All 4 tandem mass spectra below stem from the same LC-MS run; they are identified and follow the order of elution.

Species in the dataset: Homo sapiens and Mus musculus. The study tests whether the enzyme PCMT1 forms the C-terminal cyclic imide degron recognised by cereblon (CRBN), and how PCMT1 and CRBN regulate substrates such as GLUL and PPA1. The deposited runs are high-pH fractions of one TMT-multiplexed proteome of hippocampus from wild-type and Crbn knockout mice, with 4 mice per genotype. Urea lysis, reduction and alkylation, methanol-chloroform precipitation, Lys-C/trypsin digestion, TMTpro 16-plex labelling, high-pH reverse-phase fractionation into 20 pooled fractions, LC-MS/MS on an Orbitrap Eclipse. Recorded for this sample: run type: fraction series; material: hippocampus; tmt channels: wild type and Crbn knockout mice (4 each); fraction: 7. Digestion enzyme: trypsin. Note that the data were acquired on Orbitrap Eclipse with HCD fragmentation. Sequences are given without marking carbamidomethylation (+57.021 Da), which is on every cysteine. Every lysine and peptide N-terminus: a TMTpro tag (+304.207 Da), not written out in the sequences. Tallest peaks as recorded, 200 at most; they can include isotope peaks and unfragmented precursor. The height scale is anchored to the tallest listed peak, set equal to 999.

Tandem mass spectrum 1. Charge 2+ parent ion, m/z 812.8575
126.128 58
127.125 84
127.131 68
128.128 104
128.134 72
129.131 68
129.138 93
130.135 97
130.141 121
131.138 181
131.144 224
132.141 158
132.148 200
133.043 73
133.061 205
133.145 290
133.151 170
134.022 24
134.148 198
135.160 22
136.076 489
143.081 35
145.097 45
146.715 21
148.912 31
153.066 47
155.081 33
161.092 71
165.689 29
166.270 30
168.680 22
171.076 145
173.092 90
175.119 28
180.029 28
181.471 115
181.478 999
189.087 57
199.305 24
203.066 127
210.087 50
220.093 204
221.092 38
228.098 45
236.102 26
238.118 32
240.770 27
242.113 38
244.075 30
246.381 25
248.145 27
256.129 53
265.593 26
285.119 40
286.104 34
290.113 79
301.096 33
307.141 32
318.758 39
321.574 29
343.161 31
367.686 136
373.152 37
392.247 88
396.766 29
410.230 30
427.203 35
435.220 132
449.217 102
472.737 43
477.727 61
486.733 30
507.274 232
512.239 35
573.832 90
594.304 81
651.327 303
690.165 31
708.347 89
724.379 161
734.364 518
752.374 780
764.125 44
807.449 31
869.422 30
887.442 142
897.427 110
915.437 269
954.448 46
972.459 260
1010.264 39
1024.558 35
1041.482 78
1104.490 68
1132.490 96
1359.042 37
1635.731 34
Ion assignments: 752.374 b5, 734.364 b5-H2O, 136.076 imm(Y), 651.327 b4, 133.145 reporter ion, 915.437 b6, 972.459 b7, 507.274 b2, 131.144 reporter ion, 220.093 y2, 132.148 reporter ion, 134.148 reporter ion, 131.138 reporter ion, 133.151 reporter ion, 724.379 a5, 132.141 reporter ion, 171.076 int TS-H2O, 887.442 a6, 203.066 y2-NH3, 130.141 reporter ion, 897.427 b6-H2O, 128.128 reporter ion, 130.135 reporter ion, 1132.490 b8, 129.138 reporter ion, 173.092 int TA, 392.247 b1, 127.125 reporter ion, 594.304 b3, 133.043 imm(C(cam)), 128.134 reporter ion, 161.092 int TS-CO, 129.131 reporter ion, 127.131 reporter ion, 1104.490 a8, 126.128 reporter ion, 189.087 int TS, 954.448 b7-H2O, 145.097 int TA-CO, 221.092 int YG, 155.081 int TA-H2O, 135.160 reporter ion
Likeliest peptide: SDSGTYGCTATSN
Certainty: firm, 99%
Modifications: only the fixed ones | Mass error: -0.2 ppm | Bond coverage: 9 of 12 | Neutral mass: 1623.700 Da

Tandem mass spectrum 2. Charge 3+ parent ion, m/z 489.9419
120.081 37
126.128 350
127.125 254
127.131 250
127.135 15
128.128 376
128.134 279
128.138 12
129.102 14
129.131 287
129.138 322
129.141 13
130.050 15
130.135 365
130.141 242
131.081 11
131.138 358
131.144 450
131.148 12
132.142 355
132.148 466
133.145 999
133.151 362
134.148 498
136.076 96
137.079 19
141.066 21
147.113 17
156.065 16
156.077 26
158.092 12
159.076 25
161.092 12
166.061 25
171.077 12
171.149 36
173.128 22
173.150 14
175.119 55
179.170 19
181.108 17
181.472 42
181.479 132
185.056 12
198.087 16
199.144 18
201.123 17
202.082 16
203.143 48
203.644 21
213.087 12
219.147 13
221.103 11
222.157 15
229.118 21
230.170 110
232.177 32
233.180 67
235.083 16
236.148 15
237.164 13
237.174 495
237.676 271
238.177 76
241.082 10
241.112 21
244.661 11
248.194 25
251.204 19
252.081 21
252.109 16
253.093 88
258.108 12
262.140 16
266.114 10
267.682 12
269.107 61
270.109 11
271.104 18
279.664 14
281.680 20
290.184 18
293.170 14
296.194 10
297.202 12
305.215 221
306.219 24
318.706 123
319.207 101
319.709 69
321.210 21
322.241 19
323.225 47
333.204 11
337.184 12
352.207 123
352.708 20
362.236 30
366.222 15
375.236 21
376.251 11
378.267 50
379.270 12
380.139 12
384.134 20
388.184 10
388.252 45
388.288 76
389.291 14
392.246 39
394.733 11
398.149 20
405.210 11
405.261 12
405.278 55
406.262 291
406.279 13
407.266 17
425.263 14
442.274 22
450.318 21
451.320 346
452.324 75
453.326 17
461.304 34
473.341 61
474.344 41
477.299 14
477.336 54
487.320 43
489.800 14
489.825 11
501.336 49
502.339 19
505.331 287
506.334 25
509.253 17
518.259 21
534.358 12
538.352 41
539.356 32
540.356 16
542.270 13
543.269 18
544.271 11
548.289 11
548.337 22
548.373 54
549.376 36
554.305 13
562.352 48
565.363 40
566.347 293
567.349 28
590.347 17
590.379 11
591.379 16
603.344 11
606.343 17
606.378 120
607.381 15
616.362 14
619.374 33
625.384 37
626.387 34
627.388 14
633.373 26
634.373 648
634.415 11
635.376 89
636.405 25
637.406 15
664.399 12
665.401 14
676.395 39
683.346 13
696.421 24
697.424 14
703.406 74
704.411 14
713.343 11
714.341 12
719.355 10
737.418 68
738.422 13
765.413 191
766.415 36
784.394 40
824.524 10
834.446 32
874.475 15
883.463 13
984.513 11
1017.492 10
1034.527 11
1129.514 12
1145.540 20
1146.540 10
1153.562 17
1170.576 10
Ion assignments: 133.145 reporter ion, 634.373 b3, 134.148 reporter ion, 132.148 reporter ion, 131.144 reporter ion, 128.128 reporter ion, 130.135 reporter ion, 133.151 reporter ion, 131.138 reporter ion, 132.142 reporter ion, 126.128 reporter ion, 451.320 y1, 129.138 reporter ion, 566.347 y2, 406.262 b1, 129.131 reporter ion, 505.331 b2, 128.134 reporter ion, 127.125 reporter ion, 127.131 reporter ion, 130.141 reporter ion, 305.215 cleaved tag, 765.413 b4, 352.207 y3 2+, 606.378 a3, 635.376 b3 iso1, 253.093 int HN[Deamidated], 452.324 y1 iso1, 703.406 y3, 737.418 a4, 269.107 int MH, 477.336 a2, 378.267 a1, 487.320 b2-H2O, 766.415 b4 iso1, 834.446 y4, 567.349 y2 iso1, 506.334 b2 iso1, 306.219 cleaved tag iso1, 548.337 y2-H2O, 229.118 int VE, 241.112 int MH-CO, 352.708 y3 2+ iso1, 398.149 int EMH, 384.134 int MHN[Deamidated], 407.266 b1 iso1, 453.326 y1 iso2, 201.123 int VE-CO, 509.253 b6 2+, 127.135 reporter ion, 607.381 a3 iso1, 704.411 y3 iso1, 616.362 b3-H2O, 129.141 reporter ion, 738.422 a4 iso1, 379.270 a1 iso1, 380.139 int EMH-H2O, 131.148 reporter ion, 128.138 reporter ion, 270.109 int MH iso1, 1017.492 b6
Likeliest peptide: TVEMHN[Deamidated]K
Certainty: firm, 99%
Modifications: deamidation on N6 | Mass error: -0.7 ppm | Bond coverage: 6 of 6 | Neutral mass: 1466.804 Da

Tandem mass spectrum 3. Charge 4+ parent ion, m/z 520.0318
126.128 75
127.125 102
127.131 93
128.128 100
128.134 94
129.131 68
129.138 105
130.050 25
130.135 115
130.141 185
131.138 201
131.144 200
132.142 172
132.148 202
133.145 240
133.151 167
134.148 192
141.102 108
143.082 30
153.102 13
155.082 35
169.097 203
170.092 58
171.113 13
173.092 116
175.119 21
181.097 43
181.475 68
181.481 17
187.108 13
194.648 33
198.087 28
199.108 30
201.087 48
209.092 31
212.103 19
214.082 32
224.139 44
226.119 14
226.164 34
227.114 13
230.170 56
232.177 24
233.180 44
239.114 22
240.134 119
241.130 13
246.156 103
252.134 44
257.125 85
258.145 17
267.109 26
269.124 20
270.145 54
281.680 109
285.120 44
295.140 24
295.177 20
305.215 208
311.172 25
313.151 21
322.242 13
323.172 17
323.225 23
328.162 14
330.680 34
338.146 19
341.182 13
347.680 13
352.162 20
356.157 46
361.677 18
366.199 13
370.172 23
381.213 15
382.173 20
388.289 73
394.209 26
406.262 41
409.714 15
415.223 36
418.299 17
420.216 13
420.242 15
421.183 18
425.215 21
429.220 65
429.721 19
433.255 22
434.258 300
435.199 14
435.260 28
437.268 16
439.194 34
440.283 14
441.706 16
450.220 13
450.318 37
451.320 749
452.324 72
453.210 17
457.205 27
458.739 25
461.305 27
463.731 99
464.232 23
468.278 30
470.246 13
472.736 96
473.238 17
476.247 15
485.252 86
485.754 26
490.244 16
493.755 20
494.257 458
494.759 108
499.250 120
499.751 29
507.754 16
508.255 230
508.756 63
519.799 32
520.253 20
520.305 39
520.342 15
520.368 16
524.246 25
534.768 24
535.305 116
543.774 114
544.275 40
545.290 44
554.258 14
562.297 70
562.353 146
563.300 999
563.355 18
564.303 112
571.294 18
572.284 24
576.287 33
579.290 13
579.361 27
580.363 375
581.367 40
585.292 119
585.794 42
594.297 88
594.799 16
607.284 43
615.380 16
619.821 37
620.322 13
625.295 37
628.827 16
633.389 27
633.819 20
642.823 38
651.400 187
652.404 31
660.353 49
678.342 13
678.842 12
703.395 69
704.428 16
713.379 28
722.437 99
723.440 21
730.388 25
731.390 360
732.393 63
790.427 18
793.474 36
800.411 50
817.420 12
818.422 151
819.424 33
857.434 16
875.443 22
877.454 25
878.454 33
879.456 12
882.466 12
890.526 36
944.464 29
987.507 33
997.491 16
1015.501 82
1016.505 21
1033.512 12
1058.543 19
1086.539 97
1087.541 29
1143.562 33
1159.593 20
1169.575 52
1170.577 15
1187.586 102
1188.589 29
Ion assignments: 563.300 b2, 451.320 y1, 580.363 y2, 731.390 b4, 434.258 b1, 133.145 reporter ion, 305.215 cleaved tag, 169.097 int PA, 132.148 reporter ion, 131.138 reporter ion, 131.144 reporter ion, 134.148 reporter ion, 651.400 y3, 130.141 reporter ion, 132.142 reporter ion, 133.151 reporter ion, 818.422 b5, 562.353 y2-H2O, 240.134 int PAA, 535.305 a2, 173.092 int AT, 130.135 reporter ion, 564.303 b2 iso1, 281.680 y2-H2O 2+, 141.102 int PA-CO, 129.138 reporter ion, 1187.586 b10, 127.125 reporter ion, 128.128 reporter ion, 722.437 y4, 1086.539 b9, 128.134 reporter ion, 127.131 reporter ion, 1015.501 b8, 126.128 reporter ion, 452.324 y1 iso1, 703.395 a4, 129.131 reporter ion, 732.393 b4 iso1, 270.145 int ATP, 1169.575 b10-H2O, 800.411 b5-H2O, 660.353 b3, 201.087 int AE, 285.120 int ASGS[Dehydrated], 545.290 b2-H2O, 252.134 int ATP-H2O, 181.097 int TP-H2O, 406.262 a1, 581.367 y2 iso1, 890.526 y6, 793.474 y5, 155.082 int AT-H2O, 226.164 y1 2+, 987.507 a8, 819.424 b5 iso1, 214.082 int SGS[Dehydrated], 652.404 y3 iso1, 199.108 int TP, 143.082 int AA, 944.464 b7, 1188.589 b10 iso1, 1087.541 b9 iso1, 435.260 b1 iso1, 713.379 b4-H2O, 198.087 int GS[Dehydrated]A, 633.389 y3-H2O, 311.172 int PAAA, 875.443 b6, 1016.505 b8 iso1, 313.151 int PASG, 723.440 y4 iso1, 269.124 int GS[Dehydrated]AA, 382.173 int PASGS[Dehydrated], 1159.593 a10, 1058.543 a9, 212.103 int S[Dehydrated]AA, 563.355 y2-H2O iso1, 790.427 a5, 453.210 int PASGS[Dehydrated]A, 857.434 b6-H2O, 997.491 b8-H2O, 704.428 y4-H2O, 1170.577 b10-H2O iso1, 171.113 int TP-CO, 341.182 int AATP
Likeliest peptide: EEPASGS[Dehydrated]AATPAAAEK
Certainty: good, 85%
Lower-ranked matches: something unlisted - speculative, 15%
Modifications: dehydration on S7 | Mass error: -0.2 ppm | Bond coverage: 15 of 15 | Neutral mass: 2076.098 Da

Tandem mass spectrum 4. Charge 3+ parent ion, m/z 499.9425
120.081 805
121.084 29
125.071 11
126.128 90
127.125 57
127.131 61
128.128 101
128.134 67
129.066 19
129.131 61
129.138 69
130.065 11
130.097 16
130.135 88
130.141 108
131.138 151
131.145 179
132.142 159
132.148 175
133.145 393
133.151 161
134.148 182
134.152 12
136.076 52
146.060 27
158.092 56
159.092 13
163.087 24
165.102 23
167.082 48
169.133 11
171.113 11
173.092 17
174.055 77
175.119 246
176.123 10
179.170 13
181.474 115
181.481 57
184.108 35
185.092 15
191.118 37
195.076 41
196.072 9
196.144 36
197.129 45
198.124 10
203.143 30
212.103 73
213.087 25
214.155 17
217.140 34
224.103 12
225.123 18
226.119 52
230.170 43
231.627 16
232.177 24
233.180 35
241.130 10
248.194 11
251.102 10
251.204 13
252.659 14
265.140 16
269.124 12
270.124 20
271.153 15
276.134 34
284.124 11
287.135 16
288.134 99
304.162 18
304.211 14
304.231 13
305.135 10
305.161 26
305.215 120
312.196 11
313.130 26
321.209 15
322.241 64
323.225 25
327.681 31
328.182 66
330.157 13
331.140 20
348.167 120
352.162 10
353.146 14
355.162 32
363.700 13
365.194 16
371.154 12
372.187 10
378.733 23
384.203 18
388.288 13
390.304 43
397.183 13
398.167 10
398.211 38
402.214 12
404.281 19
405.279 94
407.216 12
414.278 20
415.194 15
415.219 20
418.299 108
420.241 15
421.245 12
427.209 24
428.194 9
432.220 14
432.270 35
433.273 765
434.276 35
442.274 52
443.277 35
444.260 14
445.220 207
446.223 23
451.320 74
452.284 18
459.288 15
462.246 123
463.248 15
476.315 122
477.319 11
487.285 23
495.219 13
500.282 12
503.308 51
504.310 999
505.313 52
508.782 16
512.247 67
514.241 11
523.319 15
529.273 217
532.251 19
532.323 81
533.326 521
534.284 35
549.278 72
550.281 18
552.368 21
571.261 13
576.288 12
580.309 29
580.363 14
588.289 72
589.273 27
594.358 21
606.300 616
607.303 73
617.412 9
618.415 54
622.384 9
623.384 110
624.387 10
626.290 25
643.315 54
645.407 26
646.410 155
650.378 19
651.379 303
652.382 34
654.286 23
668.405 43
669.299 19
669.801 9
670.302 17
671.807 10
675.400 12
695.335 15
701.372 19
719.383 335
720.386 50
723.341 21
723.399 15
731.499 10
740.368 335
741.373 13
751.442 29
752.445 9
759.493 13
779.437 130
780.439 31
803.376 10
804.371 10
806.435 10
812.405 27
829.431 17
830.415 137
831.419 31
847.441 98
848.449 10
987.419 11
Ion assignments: 504.310 b2, 120.081 imm(F), 433.273 b1, 606.300 y5, 133.145 reporter ion, 719.383 y6, 651.379 b3, 175.119 y1, 445.220 y3-NH3, 134.148 reporter ion, 131.145 reporter ion, 132.148 reporter ion, 133.151 reporter ion, 132.142 reporter ion, 131.138 reporter ion, 830.415 y7-NH3, 779.437 b4, 462.246 y3, 476.315 a2, 348.167 y2-NH3, 305.215 cleaved tag, 623.384 a3, 130.141 reporter ion, 128.128 reporter ion, 288.134 int PW[Trp->Kynurenin], 847.441 y7, 405.279 a1, 126.128 reporter ion, 130.135 reporter ion, 607.303 y5 iso1, 588.289 y5-H2O, 549.278 y4, 129.138 reporter ion, 128.134 reporter ion, 127.131 reporter ion, 129.131 reporter ion, 127.125 reporter ion, 158.092 y1-NH3, 505.313 b2 iso1, 720.386 y6 iso1, 167.082 int SP-H2O, 434.276 b1 iso1, 276.134 int FQ, 652.382 b3 iso1, 780.439 b4 iso1, 831.419 y7-NH3 iso1, 751.442 a4, 121.084 imm(F) iso1, 589.273 y5-NH3, 446.223 y3-NH3 iso1, 487.285 b2-NH3, 415.219 y7-H2O 2+, 701.372 y6-H2O, 532.251 y4-NH3, 550.281 y4 iso1, 829.431 y7-H2O, 231.627 y3 2+, 365.194 y2, 463.248 y3 iso1, 185.092 int SP, 159.092 imm(W), 134.152 reporter ion, 477.319 a2 iso1, 171.113 int IG, 848.449 y7 iso1, 624.387 a3 iso1, 176.123 y1 iso1, 752.445 a4 iso1
Likeliest peptide: QAFQIGSPW[Trp->Kynurenin]R
Certainty: good, 90%
Modifications: oxidation to kynurenine on W9 | Mass error: -0.3 ppm | Bond coverage: 9 of 9 | Neutral mass: 1496.806 Da